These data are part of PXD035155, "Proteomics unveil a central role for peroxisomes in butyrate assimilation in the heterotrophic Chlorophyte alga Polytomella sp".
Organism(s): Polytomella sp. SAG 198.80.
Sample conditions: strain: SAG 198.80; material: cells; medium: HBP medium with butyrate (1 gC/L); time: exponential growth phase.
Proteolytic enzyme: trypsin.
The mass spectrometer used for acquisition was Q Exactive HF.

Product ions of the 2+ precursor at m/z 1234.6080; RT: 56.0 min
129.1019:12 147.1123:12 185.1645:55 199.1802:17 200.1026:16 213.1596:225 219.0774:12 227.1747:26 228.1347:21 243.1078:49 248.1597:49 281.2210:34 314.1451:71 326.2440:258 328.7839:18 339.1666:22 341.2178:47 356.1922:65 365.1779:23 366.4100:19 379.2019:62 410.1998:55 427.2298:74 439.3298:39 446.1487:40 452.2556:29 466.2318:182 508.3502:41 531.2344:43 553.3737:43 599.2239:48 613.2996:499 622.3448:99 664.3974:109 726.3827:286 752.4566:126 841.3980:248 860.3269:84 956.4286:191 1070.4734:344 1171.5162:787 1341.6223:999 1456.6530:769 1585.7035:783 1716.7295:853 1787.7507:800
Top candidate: IVILNQAMEDGLTNDDIFSMTK (confidence 99%)
Error: +1.6 ppm
Share of listed intensity explained: 94%
Cleavages seen: 19 of 21
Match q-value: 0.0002
From protein: Carbamoyl phosphate synthase arginine-specific large chain, chloroplastic (PPAR00522_LOCUS9383, A0A7S0YCQ4)
Position in protein: 393-414
Order taken from the database: I1-V2, G11-L12
Labelled peaks:
- y1 +K, 147.1123
- y2 +T, 248.1597
- y3 +M, 379.2019
- y4 +S, 466.2318
- y5 +F, 613.2996
- y6 +I, 726.3827
- y7 +D, 841.3980
- y8 +D, 956.4286
- y9 +N, 1070.4734
- y10 +T, 1171.5162
- y12 +GL, 1341.6223
- y13 +D, 1456.6530
- y14 +E, 1585.7035
- y15 +M, 1716.7295
- y16 +A, 1787.7507
- b2 +IV, 213.1596
- b3 +I, 326.2440
- b4 +L, 439.3298
- b5 +N, 553.3737
- b7 +QA, 752.4566
- y1-18, 129.1019
- b6-17, 664.3974
- a2, 185.1645
- int(IL-28), 199.1802
- int(QA), 200.1026
- int(SM), 219.0774
- int(IL), 227.1747
- int(LN), 228.1347
- int(NQ), 243.1078
- int(NQA), 314.1451
- int(ILN), 341.2178
- int(LNQ), 356.1922
- int(LNQA), 427.2298
- int(TNDD), 446.1487